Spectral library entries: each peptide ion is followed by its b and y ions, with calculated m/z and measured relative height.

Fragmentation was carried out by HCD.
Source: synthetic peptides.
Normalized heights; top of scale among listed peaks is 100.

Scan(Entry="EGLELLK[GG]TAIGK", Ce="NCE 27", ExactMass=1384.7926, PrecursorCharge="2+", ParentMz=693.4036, mz=[147.113, 187.071, 204.134, 300.155, 317.218, 388.255, 422.766, 429.198, 479.308, 489.303, 542.282, 543.830, 600.372, 628.882, 655.366, 731.441, 844.525, 897.504, 957.609, 998.552, 1069.589, 1086.652, 1182.673, 1199.736, 1239.694], int=[11, 20, 100, 25, 31, 23, 3, 31, 10, 58, 24, 14, 17, 11, 17, 92, 88, 13, 63, 4, 8, 35, 21, 2, 4], label=["y1", "b2", "y2", "b3", "y3", "y4", "y7^2", "b4", "y8^2", "y5", "b5", "y9^2", "y10^2", "y11^2", "b6", "y6", "y7", "b7", "y8", "b8", "b9", "y9", "b10", "y10", "b11"])

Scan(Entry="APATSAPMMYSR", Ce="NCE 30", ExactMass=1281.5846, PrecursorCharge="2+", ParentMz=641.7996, mz=[169.097, 175.119, 240.134, 262.151, 341.182, 392.678, 425.214, 428.214, 499.251, 556.255, 606.281, 784.348, 855.385, 942.417, 1043.465, 1114.502], int=[42, 10, 18, 100, 10, 5, 2, 9, 5, 2, 14, 81, 27, 41, 37, 36], label=["b2", "y1", "b3", "y2", "b4", "y6^2", "y3", "b5", "b6", "y4", "y11^2", "y6", "y7", "y8", "y9", "y10"])

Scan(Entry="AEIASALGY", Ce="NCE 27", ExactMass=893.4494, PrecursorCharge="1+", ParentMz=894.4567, mz=[182.081, 201.087, 239.103, 314.171, 352.187, 385.208, 423.224, 472.240, 510.256, 543.277, 581.293, 656.361, 694.377, 713.383], int=[3, 14, 7, 42, 13, 37, 5, 33, 10, 100, 5, 28, 3, 11], label=["y1", "b2", "y2", "b3", "y3", "b4", "y4", "b5", "y5", "b6", "y6", "b7", "y7", "b8"])

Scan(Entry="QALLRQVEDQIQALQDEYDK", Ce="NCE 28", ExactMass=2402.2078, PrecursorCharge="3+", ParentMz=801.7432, mz=[147.113, 200.103, 262.140, 313.187, 425.203, 426.271, 455.711, 469.775, 527.288, 554.246, 555.259, 591.317, 611.801, 647.859, 669.273, 711.889, 747.407, 797.331, 809.499, 910.415, 938.542, 981.452, 1046.021, 1053.569, 1102.563, 1109.511, 1181.627, 1222.595, 1294.711], int=[17, 14, 19, 17, 22, 3, 3, 3, 22, 17, 17, 89, 6, 28, 36, 25, 42, 36, 11, 61, 14, 100, 11, 25, 31, 81, 33, 17, 22], label=["y1", "b2", "y2", "b3", "y3", "b4", "y7^2", "b8^2", "b9^2", "y4", "y9^2", "b10^2", "y10^2", "b11^2", "y5", "b12^2", "b13^2", "y6", "b7", "y7", "b8", "y8", "y17^2", "b9", "y18^2", "y9", "b10", "y10", "b11"])

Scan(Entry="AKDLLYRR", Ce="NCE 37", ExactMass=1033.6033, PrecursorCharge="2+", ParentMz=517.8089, mz=[175.119, 200.139, 315.166, 352.703, 360.729, 418.243, 482.290, 494.283, 607.367, 704.398, 835.478, 860.499], int=[100, 9, 12, 18, 54, 8, 12, 5, 6, 94, 9, 6], label=["y1", "b2", "b3", "b6^2", "y5^2", "y6^2", "y7^2", "y3", "y4", "b6", "y6", "b7"])

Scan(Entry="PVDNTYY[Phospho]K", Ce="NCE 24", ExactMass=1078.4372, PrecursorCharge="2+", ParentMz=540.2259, mz=[147.113, 197.128, 312.155, 390.142, 426.198, 527.246, 553.206, 654.253, 690.309, 768.296, 883.323, 933.339, 982.392], int=[6, 32, 15, 9, 3, 1, 12, 11, 2, 17, 100, 3, 28], label=["y1", "b2", "b3", "y2", "b4", "b5", "y3", "y4", "b6", "y5", "y6", "b7", "y7"])

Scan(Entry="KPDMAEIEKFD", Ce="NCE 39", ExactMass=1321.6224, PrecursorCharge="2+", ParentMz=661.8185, mz=[134.045, 226.155, 281.113, 341.182, 409.208, 472.222, 538.251, 543.260, 651.335, 672.302, 785.386, 914.429], int=[6, 53, 65, 29, 53, 24, 18, 29, 12, 100, 59, 41], label=["y1", "b2", "y2", "b3", "y3", "b4", "y4", "b5", "y5", "b6", "b7", "b8"])

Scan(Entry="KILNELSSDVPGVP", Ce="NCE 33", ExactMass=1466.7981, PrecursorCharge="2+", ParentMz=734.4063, mz=[116.071, 215.139, 242.186, 272.160, 355.270, 369.213, 399.740, 469.313, 500.769, 550.303, 598.356, 627.340, 711.440, 798.472, 885.504, 1000.531, 1099.599, 1253.674, 1352.742], int=[100, 10, 2, 3, 6, 30, 3, 3, 5, 2, 9, 7, 18, 8, 5, 66, 76, 29, 6], label=["y1", "y2", "b2", "y3", "b3", "y4", "b7^2", "b4", "b9^2", "b10^2", "b5", "b12^2", "b6", "b7", "b8", "b9", "b10", "b12", "b13"])

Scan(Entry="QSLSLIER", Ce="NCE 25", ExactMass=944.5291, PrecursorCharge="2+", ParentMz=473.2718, mz=[175.119, 216.098, 265.668, 304.162, 309.184, 329.182, 365.727, 417.246, 530.330, 617.362, 730.446, 817.478], int=[14, 14, 2, 37, 4, 6, 6, 82, 56, 100, 47, 19], label=["y1", "b2", "y4^2", "y2", "y5^2", "b3", "y6^2", "y3", "y4", "y5", "y6", "y7"])

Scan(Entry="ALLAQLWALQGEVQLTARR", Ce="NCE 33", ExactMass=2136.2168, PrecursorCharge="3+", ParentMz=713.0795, mz=[175.119, 185.128, 298.213, 369.250, 497.308, 515.294, 579.323, 610.392, 635.865, 671.383, 764.423, 820.965, 843.516, 884.995, 920.513, 977.055, 1029.580], int=[6, 36, 22, 7, 4, 4, 8, 2, 15, 38, 100, 64, 2, 56, 80, 45, 2], label=["y1", "b2", "b3", "b4", "b5", "y9^2", "y10^2", "b6", "y11^2", "y12^2", "y13^2", "y14^2", "y7", "y15^2", "y16^2", "y17^2", "y9"])

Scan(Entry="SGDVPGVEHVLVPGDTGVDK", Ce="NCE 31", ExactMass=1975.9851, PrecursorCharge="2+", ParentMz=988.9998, mz=[147.113, 260.088, 262.140, 359.156, 361.208, 418.230, 513.230, 519.277, 612.299, 618.833, 691.326, 741.341, 788.378, 809.925, 859.460, 878.400, 887.447, 977.469, 1000.531, 1090.553, 1099.599, 1189.621, 1236.658, 1365.701, 1458.722, 1521.791, 1618.844], int=[4, 30, 13, 5, 2, 7, 4, 24, 2, 2, 2, 2, 100, 54, 13, 12, 17, 17, 22, 20, 10, 30, 8, 6, 5, 2, 10], label=["y1", "b3", "y2", "b4", "y3", "y4", "b6", "y5", "b7", "y12^2", "y7", "b8", "y8", "y16^2", "y17^2", "b9", "y9", "b10", "y10", "b11", "y11", "b12", "y12", "y13", "b15", "y15", "y16"])

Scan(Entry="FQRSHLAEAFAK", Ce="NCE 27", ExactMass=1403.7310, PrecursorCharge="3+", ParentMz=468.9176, mz=[147.113, 218.150, 328.667, 365.218, 375.213, 385.209, 420.727, 436.255, 485.249, 520.767, 565.298, 594.301, 629.339, 629.820, 636.335, 656.326, 749.419], int=[27, 17, 63, 10, 7, 53, 30, 17, 47, 100, 40, 23, 17, 23, 73, 57, 20], label=["y1", "y2", "b5^2", "y3", "y7^2", "b6^2", "b7^2", "y4", "b8^2", "b9^2", "y5", "b10^2", "y11^2", "b11^2", "y6", "b5", "y7"])

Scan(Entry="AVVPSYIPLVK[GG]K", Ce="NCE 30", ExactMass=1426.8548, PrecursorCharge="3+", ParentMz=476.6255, mz=[147.113, 171.113, 270.181, 349.732, 389.251, 454.266, 488.319, 579.848, 601.403, 617.329, 629.382, 698.456, 730.413, 811.540, 974.603, 1061.635], int=[6, 29, 11, 42, 24, 2, 32, 9, 15, 11, 5, 100, 3, 5, 3, 6], label=["y1", "b2", "b3", "y5^2", "y2", "b5", "y3", "y9^2", "y4", "b6", "y10^2", "y5", "b7", "y6", "y7", "y8"])

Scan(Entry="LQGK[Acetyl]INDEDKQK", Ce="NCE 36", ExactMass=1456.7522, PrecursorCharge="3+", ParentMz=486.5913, mz=[147.113, 242.150, 275.171, 299.171, 403.266, 438.707, 469.277, 495.249, 518.293, 580.301, 608.812, 647.336, 762.363, 876.406, 989.490], int=[35, 47, 27, 6, 33, 17, 23, 7, 32, 8, 10, 26, 38, 100, 63], label=["y1", "b2", "y2", "b3", "y3", "y7^2", "b4", "y8^2", "y4", "y9^2", "y10^2", "y5", "y6", "y7", "y8"])